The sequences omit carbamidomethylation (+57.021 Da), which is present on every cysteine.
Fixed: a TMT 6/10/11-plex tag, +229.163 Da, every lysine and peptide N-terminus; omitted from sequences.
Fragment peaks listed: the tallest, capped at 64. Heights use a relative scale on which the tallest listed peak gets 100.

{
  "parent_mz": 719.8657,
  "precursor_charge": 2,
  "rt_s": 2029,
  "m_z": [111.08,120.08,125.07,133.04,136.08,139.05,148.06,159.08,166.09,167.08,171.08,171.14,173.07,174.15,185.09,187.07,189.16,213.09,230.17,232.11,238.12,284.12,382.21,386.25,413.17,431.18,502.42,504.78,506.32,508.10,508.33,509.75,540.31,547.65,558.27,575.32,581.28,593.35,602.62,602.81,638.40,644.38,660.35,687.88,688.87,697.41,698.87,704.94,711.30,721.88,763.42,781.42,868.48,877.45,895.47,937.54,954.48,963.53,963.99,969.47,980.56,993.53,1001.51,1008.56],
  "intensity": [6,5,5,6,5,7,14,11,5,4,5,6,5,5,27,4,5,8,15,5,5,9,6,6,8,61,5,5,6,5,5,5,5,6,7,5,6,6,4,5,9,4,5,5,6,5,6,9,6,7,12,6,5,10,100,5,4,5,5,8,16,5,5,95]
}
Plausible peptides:
#1 IYSTSNIPDAE [firm]
Monoisotopic mass: 1437.7190 Da | Precursor error: -1.5 ppm | Matched intensity: 57% | Bond coverage: 6 of 10 | Precursor neutral mass: 1437.717 Da | Order not fixed by the main ion series: I1-Y2, T4-S5, P8-A10
Fragment matches: {"Imm-Y": 136.08, "y1": 148.06, "internal-DA-CO": 159.08, "internal-DA": 187.07, "internal-PD": 213.09, "cleaved tag": 230.17, "y4-H2O": 413.17, "y4": 431.18, "b2": 506.32, "b3": 593.35, "b5-H2O": 763.42, "b5": 781.42, "b6-H2O": 877.45, "b6": 895.47, "a7": 980.56, "b7": 1008.56}

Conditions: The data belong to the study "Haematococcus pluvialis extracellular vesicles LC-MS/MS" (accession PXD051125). EVs isolated from culture medium; proteins extracted with an exosome protein kit, reduced with DTT, alkylated with iodoacetamide, trypsin digested, C18 desalted, TMT labelled, HPLC fractionated, LC-MS/MS, MaxQuant. Experimental condition: organism: Haematococcus pluvialis; material: extracellular vesicles from culture medium; treatment: high light (350 µmol/m2/s) and sodium acetate (45 mM) stress; extract: exosome protein extraction kit, tryptic peptides; method: TMT labelling, HPLC fractionation, LC-MS/MS. Digest: trypsin.